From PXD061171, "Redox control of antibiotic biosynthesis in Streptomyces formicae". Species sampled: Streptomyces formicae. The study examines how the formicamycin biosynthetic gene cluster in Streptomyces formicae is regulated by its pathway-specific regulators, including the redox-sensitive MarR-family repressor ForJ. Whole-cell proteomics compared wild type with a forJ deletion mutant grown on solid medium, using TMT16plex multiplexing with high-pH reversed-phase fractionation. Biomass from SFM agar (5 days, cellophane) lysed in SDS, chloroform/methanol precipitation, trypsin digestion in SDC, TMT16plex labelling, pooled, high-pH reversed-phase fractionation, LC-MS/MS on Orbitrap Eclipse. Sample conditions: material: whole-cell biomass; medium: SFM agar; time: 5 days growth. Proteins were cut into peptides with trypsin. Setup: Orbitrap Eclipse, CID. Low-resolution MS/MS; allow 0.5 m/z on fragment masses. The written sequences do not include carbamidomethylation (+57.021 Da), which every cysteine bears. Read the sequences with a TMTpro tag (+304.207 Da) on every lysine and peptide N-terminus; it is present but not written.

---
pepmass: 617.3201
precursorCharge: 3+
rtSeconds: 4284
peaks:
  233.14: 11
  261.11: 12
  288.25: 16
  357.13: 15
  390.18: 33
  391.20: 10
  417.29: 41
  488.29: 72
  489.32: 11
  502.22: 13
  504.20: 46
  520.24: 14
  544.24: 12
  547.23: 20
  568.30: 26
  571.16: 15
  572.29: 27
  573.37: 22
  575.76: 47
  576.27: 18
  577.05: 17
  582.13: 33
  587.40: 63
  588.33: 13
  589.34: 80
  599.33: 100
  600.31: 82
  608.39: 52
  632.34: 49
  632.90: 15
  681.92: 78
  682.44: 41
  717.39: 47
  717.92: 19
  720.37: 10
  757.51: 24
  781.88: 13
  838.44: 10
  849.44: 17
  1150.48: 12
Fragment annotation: b11++ 681.92; y4 488.29; y5 587.40; b10++ 632.34; b12++ 717.39; b9++ 575.76; y3 417.29; y7 757.51; b8++ 547.23; b6 849.44; y2 288.25; b13++ 781.88; y5 13C 588.33; b9 1150.48; y4 13C 489.32; b14++ 838.44; b5 720.37
Peptide call: GTADAEDEGLVAELR [0.99]
Modified residues: only the fixed ones
Chemical formula: C71[13C]7H129N19[15N]2O30
Precursor error: -0.3 ppm
Cleavages seen: 9 of 14
Residues the ladder does not order: G1-A5, D7-E8